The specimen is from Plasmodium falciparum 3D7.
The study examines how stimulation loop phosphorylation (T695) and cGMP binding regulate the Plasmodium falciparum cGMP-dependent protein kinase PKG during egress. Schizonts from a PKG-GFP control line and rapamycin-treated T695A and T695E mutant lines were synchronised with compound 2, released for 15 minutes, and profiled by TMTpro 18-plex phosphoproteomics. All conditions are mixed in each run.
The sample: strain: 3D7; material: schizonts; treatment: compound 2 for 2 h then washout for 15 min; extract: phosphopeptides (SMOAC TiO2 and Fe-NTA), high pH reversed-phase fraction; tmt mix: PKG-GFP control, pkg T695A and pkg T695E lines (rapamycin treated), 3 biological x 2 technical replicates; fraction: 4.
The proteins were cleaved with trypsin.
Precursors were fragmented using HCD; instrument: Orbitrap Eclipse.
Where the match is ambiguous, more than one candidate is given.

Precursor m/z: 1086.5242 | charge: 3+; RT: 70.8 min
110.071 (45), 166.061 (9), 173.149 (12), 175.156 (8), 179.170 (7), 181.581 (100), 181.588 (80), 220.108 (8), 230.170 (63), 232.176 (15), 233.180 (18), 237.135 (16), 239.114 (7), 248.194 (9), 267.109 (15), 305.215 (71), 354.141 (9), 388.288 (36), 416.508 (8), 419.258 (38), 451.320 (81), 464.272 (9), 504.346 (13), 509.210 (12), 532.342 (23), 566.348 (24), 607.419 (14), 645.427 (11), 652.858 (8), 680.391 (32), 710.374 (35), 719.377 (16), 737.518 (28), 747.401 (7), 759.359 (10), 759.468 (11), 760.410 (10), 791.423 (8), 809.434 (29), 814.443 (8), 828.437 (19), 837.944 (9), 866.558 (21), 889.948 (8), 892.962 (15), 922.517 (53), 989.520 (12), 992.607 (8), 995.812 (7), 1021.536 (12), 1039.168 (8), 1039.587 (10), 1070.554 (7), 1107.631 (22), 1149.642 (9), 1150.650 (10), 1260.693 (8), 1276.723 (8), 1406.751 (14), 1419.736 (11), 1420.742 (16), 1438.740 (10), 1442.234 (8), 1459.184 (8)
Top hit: [+304.2071]-K[+304.2071]EGS[+79.9663]DNT[+79.9663]DVHEQNILENDK[+304.2071] (firm)
Modified residues: a TMTpro tag on the N-terminus, a TMTpro tag on K1, phosphorylation on S4, phosphorylation on T7 and a TMTpro tag on K19 | Calculated monoisotopic mass: 3256.5472 Da | From protein: GTPase-activating protein, putative (PF3D7_0907200, Q8I379) | Location: 43-61 | Stretches of unproven order: G3-H10, E11-Q12, N13-I14
Peak assignments: {"451.320": "y1", "305.215": "whole tag", "922.517": "y5", "110.071": "Imm-H", "680.391": "y3", "809.434": "y4", "737.518": "b1", "566.348": "y2", "1107.631": "b5-H3PO4", "866.558": "b2", "1406.751": "y9", "509.210": "int(HEQN)", "1150.650": "y7 13C", "759.359": "b8-H3PO4²⁺", "1149.642": "y7", "992.607": "b4-H3PO4", "791.423": "y4-H2O"}